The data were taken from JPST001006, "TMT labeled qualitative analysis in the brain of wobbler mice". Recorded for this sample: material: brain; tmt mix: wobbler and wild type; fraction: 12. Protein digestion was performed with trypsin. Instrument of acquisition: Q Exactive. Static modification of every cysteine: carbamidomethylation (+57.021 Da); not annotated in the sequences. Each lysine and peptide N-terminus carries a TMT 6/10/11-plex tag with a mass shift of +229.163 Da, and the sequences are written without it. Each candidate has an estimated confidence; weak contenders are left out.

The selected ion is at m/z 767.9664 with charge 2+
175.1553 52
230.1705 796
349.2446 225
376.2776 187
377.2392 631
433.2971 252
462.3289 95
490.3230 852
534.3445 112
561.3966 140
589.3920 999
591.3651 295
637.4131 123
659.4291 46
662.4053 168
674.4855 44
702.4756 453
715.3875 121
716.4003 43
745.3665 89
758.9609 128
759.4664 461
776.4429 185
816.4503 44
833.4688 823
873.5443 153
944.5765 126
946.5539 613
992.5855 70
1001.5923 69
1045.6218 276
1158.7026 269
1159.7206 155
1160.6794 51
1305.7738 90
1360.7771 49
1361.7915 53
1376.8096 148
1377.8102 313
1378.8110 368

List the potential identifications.
FLVIGNAGTGK (very strong, 99%)

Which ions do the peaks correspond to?
376.28 (y1), 433.30 (y2), 534.34 (y3), 591.37 (y4), 662.41 (y5), 776.44 (y6), 833.47 (y7), 946.55 (y8), 1045.62 (y9), 1158.70 (y10), 377.24 (b1), 490.32 (b2), 589.39 (b3), 702.48 (b4), 873.54 (b6), 944.58 (b7), 1001.59 (b8), 349.24 (a1), 462.33 (a2), 561.40 (a3), 674.49 (a4), 758.96 (precursor-H2O(2+)), 230.17 (whole tag)

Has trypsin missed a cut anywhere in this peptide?
No missed cleavages.

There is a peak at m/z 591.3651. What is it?
m/z 591.3651: y4, the last 4 residues (GTGK), charge 1+.

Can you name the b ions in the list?
b1, b2, b3, b4, b6, b7 and b8.

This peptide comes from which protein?
Ras-related protein Rab-4A (Rab4a, P56371), residues 16 to 26.